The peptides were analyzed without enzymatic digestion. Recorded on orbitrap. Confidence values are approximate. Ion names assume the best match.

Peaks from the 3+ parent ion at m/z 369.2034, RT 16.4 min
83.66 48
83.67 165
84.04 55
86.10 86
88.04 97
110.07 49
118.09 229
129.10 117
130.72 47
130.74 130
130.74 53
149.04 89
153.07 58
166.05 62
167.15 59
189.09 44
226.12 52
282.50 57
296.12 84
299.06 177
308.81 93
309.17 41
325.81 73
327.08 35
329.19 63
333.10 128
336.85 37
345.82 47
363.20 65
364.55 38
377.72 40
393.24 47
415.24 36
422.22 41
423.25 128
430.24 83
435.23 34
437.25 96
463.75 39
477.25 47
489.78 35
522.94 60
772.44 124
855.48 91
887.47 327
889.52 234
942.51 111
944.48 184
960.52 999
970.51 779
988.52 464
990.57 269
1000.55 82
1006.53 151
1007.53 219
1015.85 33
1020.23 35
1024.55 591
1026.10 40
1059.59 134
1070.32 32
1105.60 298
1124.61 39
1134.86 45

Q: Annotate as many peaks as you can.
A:
ion	m/z
y1 +V	118.09
y7	889.52
y8 +T	990.57
b5^2+	329.19
b7 +TE	887.47
b8 +T	988.52
b7-H2O^2+	435.23
b8-H2O	970.51
a1	88.04
a2	189.09
a8	960.52
prec-H2O^3+	363.20
prec	1105.60
imm. E-H2O	84.04

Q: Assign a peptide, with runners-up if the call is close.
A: DTKRRTETV
Reliability: 0.98

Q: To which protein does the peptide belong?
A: Chloride intracellular channel protein 1 (CLIC1, O00299), residues 47 to 55.

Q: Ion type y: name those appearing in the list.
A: y1, y7 and y8.

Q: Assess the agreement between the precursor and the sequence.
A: Expected m/z 369.2035; deviation -0.3 ppm.

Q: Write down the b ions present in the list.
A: b5, b7 and b8.